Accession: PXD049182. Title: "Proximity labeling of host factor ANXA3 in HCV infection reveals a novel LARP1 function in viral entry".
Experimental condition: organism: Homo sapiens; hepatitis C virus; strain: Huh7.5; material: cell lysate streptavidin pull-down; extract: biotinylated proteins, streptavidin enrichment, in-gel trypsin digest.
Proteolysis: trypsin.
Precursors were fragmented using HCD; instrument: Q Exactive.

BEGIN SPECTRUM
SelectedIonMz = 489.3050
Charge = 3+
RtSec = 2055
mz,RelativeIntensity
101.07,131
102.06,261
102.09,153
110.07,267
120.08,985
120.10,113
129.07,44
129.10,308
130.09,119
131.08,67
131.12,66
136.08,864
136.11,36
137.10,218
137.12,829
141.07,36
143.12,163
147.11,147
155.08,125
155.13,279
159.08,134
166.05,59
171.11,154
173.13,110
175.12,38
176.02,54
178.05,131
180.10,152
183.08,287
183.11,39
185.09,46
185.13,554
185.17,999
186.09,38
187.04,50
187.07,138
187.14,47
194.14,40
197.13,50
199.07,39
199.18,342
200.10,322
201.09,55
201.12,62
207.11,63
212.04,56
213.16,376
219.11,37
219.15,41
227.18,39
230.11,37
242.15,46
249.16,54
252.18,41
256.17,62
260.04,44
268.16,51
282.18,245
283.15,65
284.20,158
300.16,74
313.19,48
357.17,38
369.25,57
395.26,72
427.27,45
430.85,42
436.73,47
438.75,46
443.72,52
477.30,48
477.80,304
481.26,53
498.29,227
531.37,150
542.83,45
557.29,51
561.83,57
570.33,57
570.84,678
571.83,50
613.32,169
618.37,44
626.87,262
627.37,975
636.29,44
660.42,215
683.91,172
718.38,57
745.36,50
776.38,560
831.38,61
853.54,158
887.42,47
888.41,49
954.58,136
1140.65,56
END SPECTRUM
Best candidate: VLLGETGK[Label:13C(6)15N(2)]EK[Label:13C(6)15N(2)]LPR[Label:13C(6)15N(4)] - almost certain, 99%
Modifications: a heavy SILAC label on K8, a heavy SILAC label on K10 and a heavy SILAC label on R13; Theoretical neutral mass: 1464.8874 Da; Bond coverage: 10 of 12; Source protein: Small ribosomal subunit protein uS17 (RPS11, P62280); Residues: 23-35; Measured neutral mass: 1464.893 Da
Matched peaks: 185.17 [a2], 627.37 [y11^2+], 570.84 [y10^2+], 185.13 [y1], 213.16 [b2], 477.80 [y8^2+], 102.06 [immonium E], 282.18 [y2], 660.42 [y5], 683.91 [y12^2+], 853.54 [y7], 284.20 [int(LLG)], 531.37 [y4], 954.58 [y8], 300.16 [int(LGE)], 395.26 [y3], 561.83 [y10-H2O^2+], 1140.65 [y10], 427.27 [y7^2+], 618.37 [y11-H2O^2+]